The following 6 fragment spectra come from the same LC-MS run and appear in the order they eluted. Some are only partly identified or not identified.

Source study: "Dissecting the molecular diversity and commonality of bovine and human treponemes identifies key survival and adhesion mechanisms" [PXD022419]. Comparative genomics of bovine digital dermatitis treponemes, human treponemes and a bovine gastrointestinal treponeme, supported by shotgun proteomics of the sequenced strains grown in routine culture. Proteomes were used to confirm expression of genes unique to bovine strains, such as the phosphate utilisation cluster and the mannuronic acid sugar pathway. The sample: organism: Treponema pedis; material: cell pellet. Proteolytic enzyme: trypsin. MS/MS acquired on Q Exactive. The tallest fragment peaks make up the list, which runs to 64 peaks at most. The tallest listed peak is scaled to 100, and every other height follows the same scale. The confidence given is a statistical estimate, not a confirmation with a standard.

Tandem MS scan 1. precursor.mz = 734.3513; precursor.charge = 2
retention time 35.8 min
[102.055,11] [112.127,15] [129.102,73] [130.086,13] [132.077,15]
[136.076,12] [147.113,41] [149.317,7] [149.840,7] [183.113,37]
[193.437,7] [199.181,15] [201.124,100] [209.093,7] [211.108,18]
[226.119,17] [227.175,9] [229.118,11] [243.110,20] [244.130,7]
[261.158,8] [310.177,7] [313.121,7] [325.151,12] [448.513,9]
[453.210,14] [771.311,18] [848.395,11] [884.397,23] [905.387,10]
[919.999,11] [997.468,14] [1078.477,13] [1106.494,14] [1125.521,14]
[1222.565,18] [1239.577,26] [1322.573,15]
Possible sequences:
* EVNQLIEEETNK with a sodium ion in place of a proton (+21.982 Da) (unlocalised), probable
Interpreted peaks:
201.124,a2
129.102,y1-H2O
147.113,y1
1239.577,y10
884.397,y7
243.110,internal NQ
211.108,b2-H2O
771.311,y6
199.181,internal LI-CO
997.468,y8
453.210,b4-H2O
1106.494,b9
130.086,y1-NH3
325.151,b3-H2O
229.118,b2
102.055,a1
227.175,internal LI
261.158,y2
244.130,y2-NH3

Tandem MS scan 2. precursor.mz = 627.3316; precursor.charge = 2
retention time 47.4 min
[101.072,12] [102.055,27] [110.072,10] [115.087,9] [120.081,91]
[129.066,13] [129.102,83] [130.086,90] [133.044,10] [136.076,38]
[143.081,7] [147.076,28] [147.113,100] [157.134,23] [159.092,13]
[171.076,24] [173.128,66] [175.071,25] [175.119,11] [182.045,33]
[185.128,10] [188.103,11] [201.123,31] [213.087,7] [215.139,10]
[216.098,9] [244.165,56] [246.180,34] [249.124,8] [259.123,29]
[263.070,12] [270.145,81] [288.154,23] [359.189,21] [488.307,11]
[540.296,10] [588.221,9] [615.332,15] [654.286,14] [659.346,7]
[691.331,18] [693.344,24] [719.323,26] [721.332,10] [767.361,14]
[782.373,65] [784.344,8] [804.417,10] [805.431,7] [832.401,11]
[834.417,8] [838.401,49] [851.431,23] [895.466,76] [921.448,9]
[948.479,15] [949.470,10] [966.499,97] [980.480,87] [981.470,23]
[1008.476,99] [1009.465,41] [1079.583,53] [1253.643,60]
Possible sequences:
* SSLAIAQWEVK with a sodium ion in place of a proton (+21.982 Da); the site is not settled, probable
Protein: Flagellar filament outer layer protein (flaA, S6A3W7)
Position in protein: 72-82
Interpreted peaks:
147.113,y1
1008.476,b9
966.499,y8
130.086,y1-NH3
980.480,a9
129.102,y1-H2O
270.145,b3-H2O
895.466,y7
173.128,internal SL-CO
782.373,y6
1253.643,parent
1079.583,y9
246.180,y2
201.123,internal SL
147.076,a2
175.071,b2
157.134,internal LA-CO
288.154,b3
359.189,b4
948.479,y8-H2O
159.092,immonium W
101.072,immonium Q
540.296,y9^2
185.128,internal LA
949.470,y8-NH3

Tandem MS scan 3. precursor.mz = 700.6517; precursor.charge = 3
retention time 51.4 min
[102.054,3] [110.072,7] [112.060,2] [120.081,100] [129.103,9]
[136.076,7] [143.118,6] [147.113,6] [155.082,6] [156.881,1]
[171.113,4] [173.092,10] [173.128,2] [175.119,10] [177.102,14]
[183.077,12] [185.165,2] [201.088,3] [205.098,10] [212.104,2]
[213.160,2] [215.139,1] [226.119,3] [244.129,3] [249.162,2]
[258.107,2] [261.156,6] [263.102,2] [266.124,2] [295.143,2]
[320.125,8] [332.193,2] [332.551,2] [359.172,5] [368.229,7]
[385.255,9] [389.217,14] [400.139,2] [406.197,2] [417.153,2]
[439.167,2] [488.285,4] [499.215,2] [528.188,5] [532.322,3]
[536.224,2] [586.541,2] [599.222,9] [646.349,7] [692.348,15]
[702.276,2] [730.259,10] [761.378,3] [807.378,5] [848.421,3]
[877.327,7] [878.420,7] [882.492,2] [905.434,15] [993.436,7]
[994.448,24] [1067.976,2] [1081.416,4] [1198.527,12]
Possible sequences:
* DM(+15.99)HQAMFFGLGSDGTVGANK picked at isotope +1, secure
Share of listed intensity explained: 57%
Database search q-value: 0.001
Protein: Pyruvate ferredoxin/flavodoxin oxidoreductase (TPE_0803, S6A867)
Position in protein: 416-435
Interpreted peaks:
120.081,immonium F
905.434,y10
389.217,y4
177.102,internal FG-CO
730.259,b6
205.098,internal FG
129.103,y1-H2O
599.222,b5
110.072,immonium H
646.349,y7
877.327,b7
147.113,y1
261.156,y2
143.118,internal GL-CO
528.188,b4
1081.416,b9
488.285,y5
171.113,internal GL
244.129,y2-NH3
848.421,y9
761.378,y8
266.124,internal HQ
332.193,y3
295.143,internal FF
439.167,b7^2

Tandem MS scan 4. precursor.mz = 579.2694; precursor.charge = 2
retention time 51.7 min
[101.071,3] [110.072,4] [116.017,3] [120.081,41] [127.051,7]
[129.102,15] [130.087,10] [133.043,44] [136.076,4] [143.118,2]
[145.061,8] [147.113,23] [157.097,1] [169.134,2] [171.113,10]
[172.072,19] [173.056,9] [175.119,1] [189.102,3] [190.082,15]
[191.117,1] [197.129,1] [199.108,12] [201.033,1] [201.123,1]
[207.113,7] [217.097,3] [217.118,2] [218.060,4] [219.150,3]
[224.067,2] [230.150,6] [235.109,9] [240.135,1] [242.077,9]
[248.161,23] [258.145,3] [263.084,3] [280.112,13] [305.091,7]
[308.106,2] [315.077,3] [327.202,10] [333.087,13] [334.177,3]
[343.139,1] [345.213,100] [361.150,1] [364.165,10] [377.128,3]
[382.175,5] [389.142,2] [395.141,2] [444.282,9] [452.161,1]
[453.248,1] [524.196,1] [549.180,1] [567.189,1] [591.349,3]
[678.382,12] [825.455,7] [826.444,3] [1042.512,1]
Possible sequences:
* N(+0.98)GC(+57.02)FSFVPTK, secure
Share of listed intensity explained: 81%
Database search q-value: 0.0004
Protein: DUF4198 domain-containing protein (TPE_0382, S5ZY15)
Position in protein: 228-237
Interpreted peaks:
345.213,y3
133.043,immonium C(cam)
120.081,immonium F
248.161,y2
147.113,y1
129.102,y1-H2O
333.087,b3
280.112,internal C(+57.02)F-CO
199.108,internal PT
678.382,y6
364.165,internal FSF-H2O
171.113,internal PT-CO
327.202,y3-H2O
130.087,y1-NH3
235.109,internal FS
444.282,y4
173.056,b2
145.061,a2
305.091,a3
825.455,y7
207.113,internal FS-CO
230.150,y2-H2O
382.175,internal FSF
218.060,internal GC(+57.02)
217.097,internal FS-H2O
377.128,internal C(+57.02)FS-H2O
315.077,b3-H2O
334.177,internal SFV
591.349,y5
308.106,internal C(+57.02)F
395.141,internal C(+57.02)FS
169.134,internal VP-CO
452.161,internal GC(+57.02)FS
567.189,b5
549.180,b5-H2O
1042.512,y9
197.129,internal VP

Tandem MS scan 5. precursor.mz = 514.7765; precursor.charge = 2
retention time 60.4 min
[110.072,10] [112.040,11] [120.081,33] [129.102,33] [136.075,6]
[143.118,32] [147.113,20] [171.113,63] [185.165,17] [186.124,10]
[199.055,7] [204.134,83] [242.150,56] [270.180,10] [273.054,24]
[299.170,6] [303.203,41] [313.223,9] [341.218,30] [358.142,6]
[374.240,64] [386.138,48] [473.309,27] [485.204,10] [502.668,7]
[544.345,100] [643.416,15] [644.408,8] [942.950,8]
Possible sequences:
* C(+39.99)ELVAVAVGK, favoured
Interpreted peaks:
544.345,y6
204.134,y2
374.240,y4
171.113,internal VA
242.150,internal AVA
386.138,b3
303.203,y3
129.102,y1-H2O
143.118,internal VA-CO
341.218,internal VAVA
473.309,y5
273.054,b2
147.113,y1
643.416,y7
186.124,y2-H2O
270.180,internal VAV
485.204,b4
358.142,a3

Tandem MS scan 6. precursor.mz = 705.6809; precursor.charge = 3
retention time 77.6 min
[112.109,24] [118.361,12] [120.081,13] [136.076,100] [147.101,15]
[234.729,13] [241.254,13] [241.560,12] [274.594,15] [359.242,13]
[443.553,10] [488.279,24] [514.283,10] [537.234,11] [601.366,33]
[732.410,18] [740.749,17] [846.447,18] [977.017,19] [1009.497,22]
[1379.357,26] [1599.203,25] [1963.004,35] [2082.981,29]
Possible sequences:
* LAYDINMN(+0.98)GLYNMLEIAR, favoured
* LAYDIN(+0.98)MNGLYNMLEIAR, outside chance
Protein: Threonine dehydrogenase (kbl, S6A928)
Position in protein: 91-108
Interpreted peaks (best match):
136.076,immonium Y
601.366,y5
488.279,y4
1009.497,y8
732.410,y6
846.447,y7
359.242,y3